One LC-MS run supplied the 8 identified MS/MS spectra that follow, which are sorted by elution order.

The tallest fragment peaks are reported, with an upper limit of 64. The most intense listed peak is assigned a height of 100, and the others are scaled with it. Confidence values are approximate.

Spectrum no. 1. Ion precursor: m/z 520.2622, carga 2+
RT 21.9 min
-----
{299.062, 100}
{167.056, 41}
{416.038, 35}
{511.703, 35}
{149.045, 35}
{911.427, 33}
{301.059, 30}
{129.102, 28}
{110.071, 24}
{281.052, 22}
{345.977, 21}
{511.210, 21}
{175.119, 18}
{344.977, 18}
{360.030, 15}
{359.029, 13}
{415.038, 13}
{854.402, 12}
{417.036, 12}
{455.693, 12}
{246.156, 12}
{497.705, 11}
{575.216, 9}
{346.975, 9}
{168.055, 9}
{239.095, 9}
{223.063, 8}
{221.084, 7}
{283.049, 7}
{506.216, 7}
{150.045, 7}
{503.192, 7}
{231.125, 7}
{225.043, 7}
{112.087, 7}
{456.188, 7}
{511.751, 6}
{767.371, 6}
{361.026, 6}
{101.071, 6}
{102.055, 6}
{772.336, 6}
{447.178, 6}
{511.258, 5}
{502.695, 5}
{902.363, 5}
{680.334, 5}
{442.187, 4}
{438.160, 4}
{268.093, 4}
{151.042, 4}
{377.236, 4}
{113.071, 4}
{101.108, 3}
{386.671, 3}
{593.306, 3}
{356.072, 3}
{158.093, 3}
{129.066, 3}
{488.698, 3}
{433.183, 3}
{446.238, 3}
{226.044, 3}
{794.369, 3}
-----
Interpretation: KGSSSFAEAR - highly likely, 90%
PTMs: none | Elemental formula: C43H70N14O16 | Intensity explained: 16%
Fragment matches: y9 at 911.427, y1 at 175.119, y8 at 854.402, y2 at 246.156, imm. R-NH3 at 112.087, precursor-NH3^2 at 511.751, y7 at 767.371, imm. E at 102.055, precursor-H2O^2 at 511.258, y6 at 680.334, a1 at 101.108, y5 at 593.306, y1-NH3 at 158.093, y4 at 446.238, b8 at 794.369

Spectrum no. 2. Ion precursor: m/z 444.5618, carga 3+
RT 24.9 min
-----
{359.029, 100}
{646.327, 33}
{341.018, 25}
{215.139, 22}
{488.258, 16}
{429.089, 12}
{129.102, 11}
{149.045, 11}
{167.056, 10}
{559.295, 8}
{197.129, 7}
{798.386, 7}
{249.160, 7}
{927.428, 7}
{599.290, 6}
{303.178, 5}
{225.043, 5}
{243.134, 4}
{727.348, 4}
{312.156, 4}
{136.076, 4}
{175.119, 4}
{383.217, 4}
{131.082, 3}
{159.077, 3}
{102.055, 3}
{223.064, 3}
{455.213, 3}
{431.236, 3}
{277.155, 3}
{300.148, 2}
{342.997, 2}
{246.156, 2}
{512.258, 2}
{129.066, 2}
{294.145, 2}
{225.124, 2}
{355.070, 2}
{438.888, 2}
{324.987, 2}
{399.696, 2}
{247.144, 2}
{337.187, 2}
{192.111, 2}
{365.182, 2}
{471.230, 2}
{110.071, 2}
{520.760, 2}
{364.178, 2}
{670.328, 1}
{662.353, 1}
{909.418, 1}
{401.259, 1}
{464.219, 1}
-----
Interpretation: KYIEAGASEHAR - almost certain, 99%
PTMs: none | Elemental formula: C57H90N18O19 | Intensity explained: 17%
Fragment matches: y8 at 798.386, y9 at 927.428, y5 at 599.290, y7 at 727.348, imm. Y at 136.076, y1 at 175.119, y3 at 383.217, imm. E at 102.055, y9-H2O^2 at 455.213, y5^2 at 300.148, y2 at 246.156, y4 at 512.258, precursor-NH3^3 at 438.888, y8^2 at 399.696, y3^2 at 192.111, imm. H at 110.071, y10^2 at 520.760, y7^2 at 364.178, y6 at 670.328, b6 at 662.353, y9-H2O at 909.418, y9^2 at 464.219

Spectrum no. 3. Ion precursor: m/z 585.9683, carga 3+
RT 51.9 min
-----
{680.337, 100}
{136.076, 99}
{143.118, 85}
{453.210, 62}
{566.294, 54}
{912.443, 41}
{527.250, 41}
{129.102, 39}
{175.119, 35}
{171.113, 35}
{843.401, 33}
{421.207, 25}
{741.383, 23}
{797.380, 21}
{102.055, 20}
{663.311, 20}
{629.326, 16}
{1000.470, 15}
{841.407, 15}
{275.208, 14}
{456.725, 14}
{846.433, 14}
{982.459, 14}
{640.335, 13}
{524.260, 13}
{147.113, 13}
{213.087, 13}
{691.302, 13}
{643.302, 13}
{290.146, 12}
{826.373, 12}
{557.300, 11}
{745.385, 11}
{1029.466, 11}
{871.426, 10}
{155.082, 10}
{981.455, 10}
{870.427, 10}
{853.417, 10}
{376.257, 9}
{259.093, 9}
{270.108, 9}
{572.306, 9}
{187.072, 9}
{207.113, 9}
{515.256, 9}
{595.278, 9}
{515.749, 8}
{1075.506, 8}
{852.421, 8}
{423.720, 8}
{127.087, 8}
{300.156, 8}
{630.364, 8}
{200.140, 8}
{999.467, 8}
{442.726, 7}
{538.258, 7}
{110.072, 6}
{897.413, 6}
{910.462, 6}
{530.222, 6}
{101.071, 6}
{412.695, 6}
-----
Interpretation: KGDNDLPGLTDTEKPR - highly likely, 90%
PTMs: none | Elemental formula: C73H122N22O28 | Intensity explained: 14%
Fragment matches: y1 at 175.119, b8 at 797.380, imm. E at 102.055, y7 at 846.433, y14^3 at 524.260, b6 at 643.302, y10^2 at 557.300, y6 at 745.385, y7^2 at 423.720, y5 at 630.364, b9 at 910.462, b5 at 530.222

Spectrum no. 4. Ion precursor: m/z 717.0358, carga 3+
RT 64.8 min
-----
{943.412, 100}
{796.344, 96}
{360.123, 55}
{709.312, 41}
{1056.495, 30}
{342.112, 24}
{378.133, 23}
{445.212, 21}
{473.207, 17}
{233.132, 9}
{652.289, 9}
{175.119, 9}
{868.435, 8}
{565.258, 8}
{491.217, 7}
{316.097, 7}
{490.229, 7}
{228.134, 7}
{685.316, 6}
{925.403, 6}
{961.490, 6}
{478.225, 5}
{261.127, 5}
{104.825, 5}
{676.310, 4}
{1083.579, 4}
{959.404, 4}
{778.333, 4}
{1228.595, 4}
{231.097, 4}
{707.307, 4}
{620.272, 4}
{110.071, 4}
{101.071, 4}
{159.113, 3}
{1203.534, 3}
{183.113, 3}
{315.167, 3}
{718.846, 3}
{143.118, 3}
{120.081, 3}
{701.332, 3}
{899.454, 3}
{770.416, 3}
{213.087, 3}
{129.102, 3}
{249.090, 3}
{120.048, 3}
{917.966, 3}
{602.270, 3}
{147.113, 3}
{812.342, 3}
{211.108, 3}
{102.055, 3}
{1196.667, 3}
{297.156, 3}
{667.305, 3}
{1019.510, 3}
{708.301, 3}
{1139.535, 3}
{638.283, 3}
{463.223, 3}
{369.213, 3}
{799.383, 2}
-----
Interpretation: LNSVGEESHLAIETSGHGALK - highly likely, 90%
PTMs: none | Elemental formula: C91H149N27O33 | Intensity explained: 9%
Fragment matches: y17^2 at 868.435, b2 at 228.134, y19^2 at 961.490, y11 at 1083.579, imm. H at 110.071, b3 at 315.167, y9 at 899.454, y8 at 770.416, y1-H2O at 129.102, y18^2 at 917.966, y1 at 147.113, b2-NH3 at 211.108, imm. E at 102.055, y12 at 1196.667, b3-H2O at 297.156

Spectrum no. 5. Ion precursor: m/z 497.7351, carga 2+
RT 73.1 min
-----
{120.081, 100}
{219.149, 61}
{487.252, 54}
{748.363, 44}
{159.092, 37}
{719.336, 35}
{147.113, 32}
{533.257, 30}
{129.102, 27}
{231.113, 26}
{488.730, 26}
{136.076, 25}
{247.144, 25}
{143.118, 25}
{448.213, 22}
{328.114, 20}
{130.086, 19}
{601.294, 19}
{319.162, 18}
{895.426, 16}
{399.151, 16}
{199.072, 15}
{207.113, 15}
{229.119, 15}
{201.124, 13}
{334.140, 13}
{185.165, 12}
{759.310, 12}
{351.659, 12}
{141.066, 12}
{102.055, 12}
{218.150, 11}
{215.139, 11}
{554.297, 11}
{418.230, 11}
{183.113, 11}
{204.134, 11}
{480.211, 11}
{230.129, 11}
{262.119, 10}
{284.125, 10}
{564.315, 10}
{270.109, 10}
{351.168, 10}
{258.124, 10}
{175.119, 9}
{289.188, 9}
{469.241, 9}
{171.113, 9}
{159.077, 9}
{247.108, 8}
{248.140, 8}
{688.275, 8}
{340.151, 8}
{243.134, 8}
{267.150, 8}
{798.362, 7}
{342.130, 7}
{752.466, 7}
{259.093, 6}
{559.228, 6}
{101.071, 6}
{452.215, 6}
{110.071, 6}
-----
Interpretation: QFWDEAAK - almost certain, 99%
PTMs: none | Elemental formula: C46H63N11O14 | Intensity explained: 40%
Fragment matches: imm. F at 120.081, imm. W at 159.092, y6 at 719.336, y1 at 147.113, y5 at 533.257, y1-H2O at 129.102, precursor-H2O^2 at 488.730, y1-NH3 at 130.086, y2-NH3 at 201.124, b6-H2O at 759.310, y6-NH3^2 at 351.659, imm. E at 102.055, y2 at 218.150, y4 at 418.230, y6-H2O^2 at 351.168, b2-H2O at 258.124, y3 at 289.188, a2 at 248.140, b5-H2O at 688.275, b4-H2O at 559.228, a1 at 101.071

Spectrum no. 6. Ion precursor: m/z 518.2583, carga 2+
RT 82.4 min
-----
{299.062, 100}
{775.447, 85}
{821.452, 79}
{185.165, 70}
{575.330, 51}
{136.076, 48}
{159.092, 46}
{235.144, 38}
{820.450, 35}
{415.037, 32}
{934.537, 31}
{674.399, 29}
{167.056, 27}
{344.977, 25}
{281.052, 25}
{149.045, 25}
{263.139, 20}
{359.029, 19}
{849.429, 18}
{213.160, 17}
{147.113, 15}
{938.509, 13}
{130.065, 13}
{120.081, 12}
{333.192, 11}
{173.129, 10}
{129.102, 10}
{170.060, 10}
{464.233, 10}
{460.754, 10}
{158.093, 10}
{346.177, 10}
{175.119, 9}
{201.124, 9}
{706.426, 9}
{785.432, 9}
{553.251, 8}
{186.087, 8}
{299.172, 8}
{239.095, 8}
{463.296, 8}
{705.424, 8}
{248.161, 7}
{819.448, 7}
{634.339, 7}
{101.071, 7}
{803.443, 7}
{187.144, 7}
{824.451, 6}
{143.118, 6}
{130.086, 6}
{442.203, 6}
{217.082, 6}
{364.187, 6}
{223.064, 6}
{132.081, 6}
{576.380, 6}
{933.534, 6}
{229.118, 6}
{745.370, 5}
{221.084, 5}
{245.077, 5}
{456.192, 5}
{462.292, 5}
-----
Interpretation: WSQAVMWK - highly likely, 90%
PTMs: none | Elemental formula: C49H70N12O11S | Intensity explained: 12%
Fragment matches: imm. W at 159.092, y7 at 849.429, y1 at 147.113, y2 at 333.192, y1-H2O at 129.102, y3 at 464.233, y5 at 634.339, imm. Q at 101.071, y1-NH3 at 130.086, y6-NH3 at 745.370, b4-NH3 at 456.192

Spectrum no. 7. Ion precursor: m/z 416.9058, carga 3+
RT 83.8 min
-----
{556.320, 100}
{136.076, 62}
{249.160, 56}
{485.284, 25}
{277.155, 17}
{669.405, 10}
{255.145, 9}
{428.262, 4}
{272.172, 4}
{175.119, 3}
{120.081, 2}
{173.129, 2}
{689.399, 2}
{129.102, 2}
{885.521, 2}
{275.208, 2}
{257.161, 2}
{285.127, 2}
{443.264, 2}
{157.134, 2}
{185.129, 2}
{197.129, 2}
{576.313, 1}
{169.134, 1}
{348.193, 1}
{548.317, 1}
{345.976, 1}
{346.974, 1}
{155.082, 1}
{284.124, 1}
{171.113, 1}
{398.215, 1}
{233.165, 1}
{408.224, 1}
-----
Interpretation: YTVPVLWDKK - highly likely, 90%
PTMs: none | Elemental formula: C61H93N13O15 | Intensity explained: 22%
Fragment matches: imm. Y at 136.076, y5 at 689.399, y1-H2O at 129.102, y7 at 885.521, y2 at 275.208, y7^2 at 443.264, y4 at 576.313

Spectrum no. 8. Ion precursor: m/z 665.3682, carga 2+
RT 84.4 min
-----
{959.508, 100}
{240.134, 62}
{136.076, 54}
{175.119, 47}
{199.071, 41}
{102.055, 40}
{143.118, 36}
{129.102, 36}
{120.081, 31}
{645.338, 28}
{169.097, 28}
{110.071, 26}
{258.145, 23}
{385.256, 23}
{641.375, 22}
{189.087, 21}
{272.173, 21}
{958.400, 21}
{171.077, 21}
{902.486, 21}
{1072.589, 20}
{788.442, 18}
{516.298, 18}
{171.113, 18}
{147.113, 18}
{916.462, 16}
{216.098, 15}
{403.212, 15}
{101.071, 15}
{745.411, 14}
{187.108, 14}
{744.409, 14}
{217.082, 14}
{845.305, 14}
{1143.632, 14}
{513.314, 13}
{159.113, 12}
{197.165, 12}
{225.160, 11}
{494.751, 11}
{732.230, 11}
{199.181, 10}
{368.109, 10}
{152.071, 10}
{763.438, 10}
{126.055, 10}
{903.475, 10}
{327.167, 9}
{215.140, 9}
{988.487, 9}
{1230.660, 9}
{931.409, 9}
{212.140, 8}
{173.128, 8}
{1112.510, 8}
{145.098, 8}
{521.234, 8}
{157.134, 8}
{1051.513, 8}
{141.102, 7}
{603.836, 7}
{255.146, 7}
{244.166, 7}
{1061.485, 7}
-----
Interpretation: VSALGNFQQPLR - almost certain, 98%
PTMs: none | Elemental formula: C59H96N18O17 | Intensity explained: 39%
Fragment matches: y8 at 959.508, b3-H2O at 240.134, y1 at 175.119, imm. F at 120.081, b2-H2O at 169.097, b3 at 258.145, y3 at 385.256, y5 at 641.375, y7 at 902.486, y9 at 1072.589, y6 at 788.442, imm. Q at 101.071, b2 at 187.108, y10 at 1143.632, y4 at 513.314, a2 at 159.113, y11 at 1230.660

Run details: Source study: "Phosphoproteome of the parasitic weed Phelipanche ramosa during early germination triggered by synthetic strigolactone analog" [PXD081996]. The sample: organism: Phelipanche ramosa; material: seeds. The proteins were cleaved with trypsin. The measurements used Orbitrap Exploris 240 as the mass spectrometer and HCD for fragmentation.